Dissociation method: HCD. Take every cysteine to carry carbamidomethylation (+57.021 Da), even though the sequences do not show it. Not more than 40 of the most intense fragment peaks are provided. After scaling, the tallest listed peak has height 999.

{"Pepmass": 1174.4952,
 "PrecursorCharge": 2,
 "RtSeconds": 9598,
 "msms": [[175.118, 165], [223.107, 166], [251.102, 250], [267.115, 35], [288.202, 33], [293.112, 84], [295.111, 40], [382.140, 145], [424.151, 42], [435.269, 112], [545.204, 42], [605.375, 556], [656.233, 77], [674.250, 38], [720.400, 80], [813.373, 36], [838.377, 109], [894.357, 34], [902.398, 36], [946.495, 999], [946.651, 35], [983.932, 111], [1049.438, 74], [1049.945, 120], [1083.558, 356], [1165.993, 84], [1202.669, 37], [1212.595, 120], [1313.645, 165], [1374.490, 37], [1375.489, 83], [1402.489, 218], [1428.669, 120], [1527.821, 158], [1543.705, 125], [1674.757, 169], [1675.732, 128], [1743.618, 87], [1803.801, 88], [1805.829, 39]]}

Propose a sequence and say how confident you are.
SYMYEMDDTEHPEDGIFIR (firm)

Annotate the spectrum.
y1 = 175.118, a2 = 223.107, b2 = 251.102, internal YM-CO = 267.115, y2 = 288.202, internal YE = 293.112, internal YM = 295.111, b3 = 382.140, internal MYE = 424.151, y3 = 435.269, b4 = 545.204, y5 = 605.375, b5-H2O = 656.233, b5 = 674.250, y6 = 720.400, y15^2+ = 902.398, y8 = 946.495, y16^2+ = 983.932, y17^2+ = 1049.438, y17^2+ 13C = 1049.945, y9 = 1083.558, parent-NH3^2+ = 1165.993, y10 = 1212.595, y11 = 1313.645, a11 = 1374.490, b11 = 1402.489, y12 = 1428.669, y13 = 1543.705, y14 = 1674.757, b14 = 1743.618, y15 = 1803.801

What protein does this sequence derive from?
Mitotic checkpoint protein BUB3 (BUB3, O43684), residues 296 to 314.

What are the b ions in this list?
b2, b3, b4, b5, b11 and b14.

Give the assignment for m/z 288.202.
The ion at m/z 288.202 is y2, corresponding to the last 2 residues (IR), charge 1+.

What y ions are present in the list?
y1, y2, y3, y5, y6, y8, y9, y10, y11, y12, y13, y14, y15, y16 and y17.